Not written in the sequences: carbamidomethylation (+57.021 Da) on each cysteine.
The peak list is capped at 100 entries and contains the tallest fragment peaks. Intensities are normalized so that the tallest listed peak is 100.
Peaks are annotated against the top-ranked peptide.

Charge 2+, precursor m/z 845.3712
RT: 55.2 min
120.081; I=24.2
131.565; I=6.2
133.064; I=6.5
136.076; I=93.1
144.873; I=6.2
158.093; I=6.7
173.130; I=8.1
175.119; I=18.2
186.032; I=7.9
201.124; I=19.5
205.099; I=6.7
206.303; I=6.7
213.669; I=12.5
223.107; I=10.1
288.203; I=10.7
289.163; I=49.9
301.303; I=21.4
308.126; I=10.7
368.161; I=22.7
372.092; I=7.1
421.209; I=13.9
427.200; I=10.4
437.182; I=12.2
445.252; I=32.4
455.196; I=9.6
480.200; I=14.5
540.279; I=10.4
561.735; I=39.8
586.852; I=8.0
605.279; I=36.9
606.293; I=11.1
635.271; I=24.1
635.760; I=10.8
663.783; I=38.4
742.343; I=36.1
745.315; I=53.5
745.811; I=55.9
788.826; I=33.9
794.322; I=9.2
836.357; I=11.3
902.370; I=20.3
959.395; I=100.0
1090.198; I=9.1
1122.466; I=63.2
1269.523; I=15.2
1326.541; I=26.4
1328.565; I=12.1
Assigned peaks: 175.119 y1 +R | 289.163 y3 +GG | 445.252 y5 +GV | 605.279 y6 +C | 742.343 y7 +H | 902.370 y8 +C | 959.395 y9 +G | 480.200 y9^2+ | 1122.466 y10 +Y | 561.735 y10^2+ | 1269.523 y11 +F | 635.271 y11^2+ | 1326.541 y12 +G | 663.783 y12^2+ | 745.315 y13^2+ +Y | 788.826 y14^2+ +S | 201.124 b2 +LS | 421.209 b4 +YG | 158.093 y1-NH3 | 173.130 a2 | 836.357 parent-H2O^2+ | 205.099 internal GF | 308.126 internal SYG | 368.161 internal YGF | 455.196 internal SYGF | 120.081 immonium F | 136.076 immonium Y | 745.811 y13^2+ isotope
Likeliest peptide: LSYGFYGCHCGVGGR
Est. probability: 0.99
Alternatives: -
Mods: only the fixed ones
Chemical formula: C73H104N22O21S2
Error: +5.4 ppm
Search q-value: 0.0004
Protein match: Phospholipase A2, membrane associated (PLA2G2A, P14555)
Cleavage: one end was not made by the enzyme
Stretches of unproven order: G11-V12

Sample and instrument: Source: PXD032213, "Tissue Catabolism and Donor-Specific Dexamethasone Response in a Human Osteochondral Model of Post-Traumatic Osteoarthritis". The sample is from Homo sapiens. Sample details: material: articular cartilage; clinical group: normal (Collins grade 0-1); treatment: no treatment; time: 21 days culture; medium: low-glucose phenol red-free DMEM. Cleaved with trypsin. MS instrument: Q Exactive HF-X | fragmentation: HCD.